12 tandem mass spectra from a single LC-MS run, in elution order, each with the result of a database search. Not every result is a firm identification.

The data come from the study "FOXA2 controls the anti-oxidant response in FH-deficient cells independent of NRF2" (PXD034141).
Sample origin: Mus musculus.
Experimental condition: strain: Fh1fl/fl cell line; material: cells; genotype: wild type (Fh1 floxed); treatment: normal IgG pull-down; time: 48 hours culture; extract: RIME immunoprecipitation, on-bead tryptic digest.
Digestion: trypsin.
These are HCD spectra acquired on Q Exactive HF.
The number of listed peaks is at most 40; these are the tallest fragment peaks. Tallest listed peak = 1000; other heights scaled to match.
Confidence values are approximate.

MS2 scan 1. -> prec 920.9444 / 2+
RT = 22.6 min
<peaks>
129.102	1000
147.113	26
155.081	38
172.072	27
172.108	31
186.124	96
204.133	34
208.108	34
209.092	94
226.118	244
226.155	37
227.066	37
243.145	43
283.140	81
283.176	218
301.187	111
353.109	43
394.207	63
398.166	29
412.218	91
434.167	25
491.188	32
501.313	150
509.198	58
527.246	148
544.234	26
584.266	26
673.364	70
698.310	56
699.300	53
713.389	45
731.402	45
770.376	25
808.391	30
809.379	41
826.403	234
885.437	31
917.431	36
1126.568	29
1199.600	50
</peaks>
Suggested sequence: QPGVM[+15.9949]GFPGPKGANGEPGK
How sure: weak, 60%
Annotation: 129.102 -> y1-H2O | 147.113 -> y1 | 186.124 -> y2-H2O | 204.133 -> y2 | 208.108 -> b2-H2O | 209.092 -> b2-NH3 | 226.118 -> b2 | 283.140 -> b3 | 283.176 -> y3-H2O | 301.187 -> y3 | 398.166 -> internal NGEP | 412.218 -> y4-H2O | 584.266 -> y6-NH3 | 808.391 -> y17 2+

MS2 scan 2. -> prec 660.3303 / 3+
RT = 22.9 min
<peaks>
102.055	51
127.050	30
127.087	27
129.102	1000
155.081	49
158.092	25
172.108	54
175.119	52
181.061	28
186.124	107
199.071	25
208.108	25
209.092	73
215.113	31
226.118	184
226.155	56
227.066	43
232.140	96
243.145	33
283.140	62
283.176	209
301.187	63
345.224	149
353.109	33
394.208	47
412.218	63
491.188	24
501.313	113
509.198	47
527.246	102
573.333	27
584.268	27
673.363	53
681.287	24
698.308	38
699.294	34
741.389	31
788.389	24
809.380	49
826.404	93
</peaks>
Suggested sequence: KLNDAQAPKEEDN[-17.0265]NKPGK
How sure: very weak, 20%
Lower-ranked matches: KLNDAQAPKEEDNN[-17.0265]KPGK (very weak, 20%)
The doubt is over which residue is modified.
Annotation (first sequence): 102.055 -> immonium E | 129.102 -> y1-H2O | 186.124 -> y2-H2O | 283.176 -> y3-H2O | 301.187 -> y3 | 741.389 -> b7

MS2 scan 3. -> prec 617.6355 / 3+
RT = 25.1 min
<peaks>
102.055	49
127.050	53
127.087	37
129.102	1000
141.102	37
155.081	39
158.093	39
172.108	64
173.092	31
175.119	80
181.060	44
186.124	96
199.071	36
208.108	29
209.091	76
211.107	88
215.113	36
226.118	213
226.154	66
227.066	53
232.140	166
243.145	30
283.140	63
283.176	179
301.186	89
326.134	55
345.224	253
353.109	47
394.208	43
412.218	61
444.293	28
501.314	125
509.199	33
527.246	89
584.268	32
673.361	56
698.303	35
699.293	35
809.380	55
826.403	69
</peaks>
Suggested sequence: LN[-17.0265]DAQAPKEEDNNKPGK
How sure: very weak, 35%
Annotation: 102.055 -> immonium E | 129.102 -> y1-H2O | 186.124 -> y2-H2O | 211.107 -> b2 | 283.176 -> y3-H2O | 301.186 -> y3 | 326.134 -> b3

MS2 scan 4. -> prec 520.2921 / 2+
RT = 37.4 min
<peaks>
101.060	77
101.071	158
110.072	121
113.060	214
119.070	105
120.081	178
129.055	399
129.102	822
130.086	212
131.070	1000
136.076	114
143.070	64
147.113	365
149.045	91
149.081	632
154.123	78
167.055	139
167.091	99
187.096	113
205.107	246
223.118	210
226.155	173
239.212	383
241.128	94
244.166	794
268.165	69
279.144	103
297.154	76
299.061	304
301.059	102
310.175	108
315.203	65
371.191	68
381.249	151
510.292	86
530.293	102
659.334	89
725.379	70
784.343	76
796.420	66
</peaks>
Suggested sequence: no peptide assigned

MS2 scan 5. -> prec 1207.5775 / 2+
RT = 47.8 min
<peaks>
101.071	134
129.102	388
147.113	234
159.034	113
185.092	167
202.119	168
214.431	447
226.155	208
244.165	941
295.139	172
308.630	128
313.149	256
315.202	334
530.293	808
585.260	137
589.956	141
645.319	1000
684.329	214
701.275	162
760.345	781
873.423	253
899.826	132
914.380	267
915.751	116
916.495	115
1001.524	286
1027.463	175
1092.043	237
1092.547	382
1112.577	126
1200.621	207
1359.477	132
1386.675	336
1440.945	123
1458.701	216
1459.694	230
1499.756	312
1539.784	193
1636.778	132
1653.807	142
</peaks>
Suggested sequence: DDPSQSANVLGEAQKLN[+0.9840]DSQAPK via the M+1 peak
How sure: strong, 90%
Bonds covered: 13 of 22
Annotation: 101.071 -> immonium Q | 129.102 -> y1-H2O | 147.113 -> y1 | 185.092 -> internal PS | 226.155 -> y2-H2O | 244.165 -> y2 | 295.139 -> internal PSQ-H2O | 313.149 -> internal PSQ | 315.202 -> y3 | 530.293 -> y5 | 585.260 -> internal PSQSAN | 645.319 -> y6 | 701.275 -> b7 | 760.345 -> y7 | 873.423 -> y8 | 914.380 -> b9 | 1001.524 -> y9 | 1027.463 -> b10 | 1092.043 -> y21 2+ | 1092.547 -> y21 2+ isotope | 1200.621 -> y11 | 1386.675 -> y13 | 1499.756 -> y14 | 1636.778 -> b16-NH3 | 1653.807 -> b16

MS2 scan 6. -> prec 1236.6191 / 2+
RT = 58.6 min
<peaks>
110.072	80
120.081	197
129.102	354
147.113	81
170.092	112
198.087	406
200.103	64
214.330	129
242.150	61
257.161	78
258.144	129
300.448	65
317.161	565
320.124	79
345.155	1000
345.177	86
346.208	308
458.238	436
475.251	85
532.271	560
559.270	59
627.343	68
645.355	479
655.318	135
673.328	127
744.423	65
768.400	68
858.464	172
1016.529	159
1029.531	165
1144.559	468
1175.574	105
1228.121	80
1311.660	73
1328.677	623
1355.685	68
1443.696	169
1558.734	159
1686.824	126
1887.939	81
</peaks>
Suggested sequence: [+26.0157]-NGFIQSLKDDPSQSANVLGEAQK
How sure: strong, 90%
Bonds covered: 16 of 22
Annotation: 120.081 -> immonium F | 129.102 -> y1-H2O | 147.113 -> y1 | 170.092 -> a2 | 198.087 -> b2 | 200.103 -> internal AQ | 242.150 -> internal IQ | 257.161 -> y2-H2O | 258.144 -> y2-NH3 | 317.161 -> a3 | 345.155 -> b3 | 346.208 -> y3 | 458.238 -> b4 | 475.251 -> y4 | 532.271 -> y5 | 627.343 -> y6-H2O | 645.355 -> y6 | 655.318 -> b6-H2O | 673.328 -> b6 | 744.423 -> y7 | 768.400 -> b7-H2O | 858.464 -> y8 | 1016.529 -> y10 | 1029.531 -> b9 | 1144.559 -> b10 | 1311.660 -> y13-NH3 | 1328.677 -> y13 | 1443.696 -> y14 | 1558.734 -> y15 | 1686.824 -> y16

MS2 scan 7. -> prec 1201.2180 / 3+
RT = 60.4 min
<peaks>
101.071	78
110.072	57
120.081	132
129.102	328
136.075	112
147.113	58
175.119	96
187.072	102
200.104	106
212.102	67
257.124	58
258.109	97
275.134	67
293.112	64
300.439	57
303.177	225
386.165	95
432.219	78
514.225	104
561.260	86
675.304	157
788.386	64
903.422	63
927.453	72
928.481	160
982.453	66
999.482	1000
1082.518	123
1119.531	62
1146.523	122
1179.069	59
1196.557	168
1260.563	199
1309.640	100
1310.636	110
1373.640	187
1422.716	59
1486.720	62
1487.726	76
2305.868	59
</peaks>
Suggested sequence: ADAQQNKFN[+0.9840]KDQQSAFYEILNM[+15.9949]PNLNEEQR via the M+1 peak
How sure: very weak, 20%
Lower-ranked matches: ADAQQNKFN[+0.9840]KDQQ[+0.9840]SAFYEILNM[+15.9949]PNLNEEQR (very weak, 10%); ADAQQNKFN[+0.9840]KDQ[+0.9840]QSAFYEILNM[+15.9949]PNLNEEQR (very weak, 10%); ADAQQNKFNKDQ[+0.9840]Q[+0.9840]SAFYEILNM[+15.9949]PNLNEEQR (very weak, 10%)
Annotation (first sequence): 101.071 -> immonium Q | 120.081 -> immonium F | 136.075 -> immonium Y | 175.119 -> y1 | 187.072 -> b2 | 200.104 -> internal AQ | 212.102 -> internal PN | 257.124 -> internal QQ | 258.109 -> b3 | 293.112 -> internal YE | 303.177 -> y2 | 386.165 -> b4 | 432.219 -> y3 | 514.225 -> b5 | 561.260 -> y4 | 675.304 -> y5 | 788.386 -> y6 | 903.422 -> b8 | 982.453 -> y8-NH3 | 999.482 -> y8 | 1082.518 -> y9-CH4SO | 1146.523 -> y9 | 1196.557 -> y10-CH4SO | 1260.563 -> y10 | 1309.640 -> y11-CH4SO | 1310.636 -> y11-CH4SO isotope | 1373.640 -> y11 | 1486.720 -> y12 | 1487.726 -> y12 isotope

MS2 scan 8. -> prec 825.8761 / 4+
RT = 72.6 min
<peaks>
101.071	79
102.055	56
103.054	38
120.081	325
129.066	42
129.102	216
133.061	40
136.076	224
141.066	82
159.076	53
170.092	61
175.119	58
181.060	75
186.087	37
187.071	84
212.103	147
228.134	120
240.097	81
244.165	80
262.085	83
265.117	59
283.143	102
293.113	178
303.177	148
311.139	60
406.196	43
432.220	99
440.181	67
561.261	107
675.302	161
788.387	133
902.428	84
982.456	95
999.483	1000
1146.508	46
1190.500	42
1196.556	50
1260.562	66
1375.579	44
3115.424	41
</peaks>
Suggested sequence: ADNN[+0.9840]FNKEQQNAFYEILNM[+15.9949]PNLNEEQR
How sure: very weak, 25%
Lower-ranked matches: ADN[+0.9840]NFNKEQQNAFYEILNM[+15.9949]PNLNEEQR (very weak, 25%); ADNNFN[+0.9840]KEQQNAFYEILNM[+15.9949]PNLNEEQR (very weak, 25%); ADNNFNKEQQ[+0.9840]NAFYEILNM[+15.9949]PNLNEEQR (very weak, 10%)
The doubt is over which residue is modified.
Annotation (first sequence): 101.071 -> immonium Q | 102.055 -> immonium E | 120.081 -> immonium F | 136.076 -> immonium Y | 159.076 -> a2 | 175.119 -> y1 | 186.087 -> internal NA | 187.071 -> b2 | 212.103 -> internal PN | 228.134 -> internal LN | 262.085 -> internal NM[+15.9949] | 265.117 -> internal YE-CO | 283.143 -> internal FY-CO | 293.113 -> internal YE | 303.177 -> y2 | 311.139 -> internal FY | 406.196 -> internal YEI | 432.220 -> y3 | 440.181 -> internal FYE | 561.261 -> y4 | 675.302 -> y5 | 788.387 -> y6 | 902.428 -> y7 | 982.456 -> y8-NH3 | 999.483 -> y8 | 1146.508 -> y9 | 1190.500 -> b10 | 1196.556 -> y10-CH4SO | 1260.562 -> y10 | 1375.579 -> b12

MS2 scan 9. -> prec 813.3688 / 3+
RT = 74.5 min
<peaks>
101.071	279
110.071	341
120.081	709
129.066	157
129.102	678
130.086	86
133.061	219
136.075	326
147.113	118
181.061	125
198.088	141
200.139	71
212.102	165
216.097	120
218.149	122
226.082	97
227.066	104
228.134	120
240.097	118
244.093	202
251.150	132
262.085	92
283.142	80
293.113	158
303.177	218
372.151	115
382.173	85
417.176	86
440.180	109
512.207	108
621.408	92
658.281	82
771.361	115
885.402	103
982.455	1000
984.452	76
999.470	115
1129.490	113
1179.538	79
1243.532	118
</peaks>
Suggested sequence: DQQSAFYEILNM[+15.9949]PNLN[-17.0265]EEQR
How sure: very weak, 35%
Annotation: 101.071 -> immonium Q | 120.081 -> immonium F | 136.075 -> immonium Y | 200.139 -> internal LN-CO | 212.102 -> internal PN | 216.097 -> a2 | 226.082 -> b2-H2O | 227.066 -> b2-NH3 | 228.134 -> internal LN | 244.093 -> b2 | 262.085 -> internal NM[+15.9949] | 293.113 -> internal YE | 303.177 -> y2 | 372.151 -> b3 | 382.173 -> internal AFY | 440.180 -> internal FYE | 512.207 -> b5-H2O | 658.281 -> y5 | 771.361 -> y6 | 885.402 -> y7 | 982.455 -> y8 | 1129.490 -> y9 | 1179.538 -> y10-CH4SO | 1243.532 -> y10

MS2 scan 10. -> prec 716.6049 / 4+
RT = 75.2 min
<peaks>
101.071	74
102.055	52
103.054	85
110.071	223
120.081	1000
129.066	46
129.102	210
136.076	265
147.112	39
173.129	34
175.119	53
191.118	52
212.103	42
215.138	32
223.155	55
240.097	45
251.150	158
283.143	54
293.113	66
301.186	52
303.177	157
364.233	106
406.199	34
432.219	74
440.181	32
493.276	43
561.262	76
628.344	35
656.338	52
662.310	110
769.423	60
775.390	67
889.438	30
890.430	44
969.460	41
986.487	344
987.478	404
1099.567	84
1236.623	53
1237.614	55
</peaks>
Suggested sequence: FNKEQ[+0.9840]QNAFYEILHLPNLTEEQR via the M+1 peak
How sure: very weak, 20%
Lower-ranked matches: FN[+0.9840]KEQQN[+0.9840]AFYEILHLPNLTEEQR (very weak, 20%); FNKEQQ[+0.9840]N[+0.9840]AFYEILHLPNLTEEQR (very weak, 10%); FNKEQ[+0.9840]QN[+0.9840]AFYEILHLPNLTEEQR (very weak, 10%)
Annotation (first sequence): 101.071 -> immonium Q | 102.055 -> immonium E | 110.071 -> immonium H | 120.081 -> immonium F | 136.076 -> immonium Y | 175.119 -> y1 | 212.103 -> internal PN | 215.138 -> internal LT | 223.155 -> internal LH-CO | 251.150 -> internal LH | 293.113 -> internal YE | 303.177 -> y2 | 364.233 -> internal ILH | 406.199 -> internal YEI | 432.219 -> y3 | 440.181 -> internal FYE | 493.276 -> internal EILH | 561.262 -> y4 | 662.310 -> y5 | 775.390 -> y6 | 889.438 -> y7 | 969.460 -> y8-NH3 | 986.487 -> y8 | 987.478 -> b16 2+ | 1099.567 -> y9 | 1236.623 -> y10

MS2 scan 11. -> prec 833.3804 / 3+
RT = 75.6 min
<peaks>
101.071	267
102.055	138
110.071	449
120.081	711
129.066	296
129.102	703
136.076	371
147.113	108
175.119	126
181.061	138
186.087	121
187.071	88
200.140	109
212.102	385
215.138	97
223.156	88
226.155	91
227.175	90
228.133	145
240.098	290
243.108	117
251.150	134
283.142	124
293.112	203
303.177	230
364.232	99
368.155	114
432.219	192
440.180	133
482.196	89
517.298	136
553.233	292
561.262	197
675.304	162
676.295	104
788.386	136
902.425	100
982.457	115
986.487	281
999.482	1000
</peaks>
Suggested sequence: EQQNAFYEILN[+0.9840]M[+15.9949]PNLNEEQR via the M+1 peak
How sure: strong, 90%
Bonds covered: 8 of 19
Annotation: 101.071 -> immonium Q | 102.055 -> a1 | 120.081 -> immonium F | 136.076 -> immonium Y | 175.119 -> y1 | 186.087 -> internal NA | 200.140 -> internal NL-CO | 212.102 -> internal PN | 227.175 -> internal IL | 228.133 -> internal NL | 240.098 -> b2-H2O | 243.108 -> internal QN | 293.112 -> internal YE | 303.177 -> y2 | 368.155 -> b3-H2O | 432.219 -> y3 | 440.180 -> internal FYE | 482.196 -> b4-H2O | 553.233 -> b5-H2O | 561.262 -> y4 | 675.304 -> y5 | 788.386 -> y6 | 902.425 -> y7 | 982.457 -> y8-NH3 | 999.482 -> y8

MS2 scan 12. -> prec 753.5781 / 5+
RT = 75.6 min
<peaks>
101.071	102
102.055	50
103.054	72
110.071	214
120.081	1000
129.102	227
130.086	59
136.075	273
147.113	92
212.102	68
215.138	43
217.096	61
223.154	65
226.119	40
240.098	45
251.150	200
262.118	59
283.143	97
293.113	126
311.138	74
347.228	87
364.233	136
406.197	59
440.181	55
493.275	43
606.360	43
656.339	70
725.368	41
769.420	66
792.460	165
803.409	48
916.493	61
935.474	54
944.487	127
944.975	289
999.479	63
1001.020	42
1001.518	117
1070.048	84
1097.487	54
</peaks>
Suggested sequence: FNKEQQNAFYEILHLPNLN[+0.9840]EEQRN[+0.9840]GFIQSLK
How sure: weak, 45%
Lower-ranked matches: FNKEQQNAFYEILHLPN[+0.9840]LNEEQRN[+0.9840]GFIQSLK (very weak, 25%)
The doubt is over which residue is modified.
Annotation (first sequence): 101.071 -> immonium Q | 102.055 -> immonium E | 110.071 -> immonium H | 120.081 -> immonium F | 129.102 -> y1-H2O | 130.086 -> y1-NH3 | 136.075 -> immonium Y | 147.113 -> y1 | 212.102 -> internal PN | 223.154 -> internal LH-CO | 251.150 -> internal LH | 262.118 -> b2 | 283.143 -> internal FY-CO | 293.113 -> internal YE | 311.138 -> internal FY | 347.228 -> y3 | 364.233 -> internal ILH | 406.197 -> internal YEI | 440.181 -> internal FYE | 493.275 -> internal EILH | 725.368 -> y12 2+ | 792.460 -> y7 | 935.474 -> y23 3+ | 944.975 -> y16 2+ | 1001.518 -> y17 2+ | 1070.048 -> y18 2+